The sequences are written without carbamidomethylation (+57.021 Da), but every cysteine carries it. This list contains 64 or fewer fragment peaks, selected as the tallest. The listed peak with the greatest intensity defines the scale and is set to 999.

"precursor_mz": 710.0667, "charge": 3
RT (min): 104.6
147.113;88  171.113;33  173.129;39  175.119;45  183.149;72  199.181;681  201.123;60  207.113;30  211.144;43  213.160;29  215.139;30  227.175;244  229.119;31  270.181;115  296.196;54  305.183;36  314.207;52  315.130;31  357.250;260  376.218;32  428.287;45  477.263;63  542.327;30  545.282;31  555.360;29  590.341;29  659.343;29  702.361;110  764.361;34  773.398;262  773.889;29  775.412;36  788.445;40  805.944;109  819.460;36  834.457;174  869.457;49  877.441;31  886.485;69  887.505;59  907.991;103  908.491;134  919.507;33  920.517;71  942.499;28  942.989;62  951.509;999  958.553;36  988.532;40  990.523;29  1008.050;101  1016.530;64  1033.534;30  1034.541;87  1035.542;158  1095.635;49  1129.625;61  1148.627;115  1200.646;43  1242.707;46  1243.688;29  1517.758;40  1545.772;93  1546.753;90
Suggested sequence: IISFGPRPLNFLACNAPIK
Posterior probability: 90%
Other contenders: -
Mods: only the fixed ones; Share of listed intensity explained: 69%; Bond coverage: 13 of 18; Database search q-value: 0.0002; Neutral mass: 2127.178 Da; Order not shown by the fragments: P6-N10, P17-I18
Peak labels:
y(17)++ 951.509
a(2)+ 199.181
y(7)+ 773.398
y(3)+ 357.250
b(2)+ 227.175
y(15)++ 834.457
y(16)++ isotope 908.491
y(6)+ 702.361
y(14)++ 805.944
y(16)++ 907.991
y(18)++ 1008.050
y(1)+ 147.113
internal PL-CO 183.149
y(8)+ 886.485
y(9)-NH3+ 1016.530
y(17)-NH3++ 942.989
internal IS 201.123
b(3)-H2O+ 296.196
b(3)+ 314.207
y(8)-NH3+ 869.457
b(10)+ 1095.635
b(11)+ 1242.707
y(4)+ 428.287
internal PL 211.144
internal IS-CO 173.129
y(5)+ 542.327
y(17)-H2O++ 942.499

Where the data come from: Enzyme used for proteolysis: trypsin.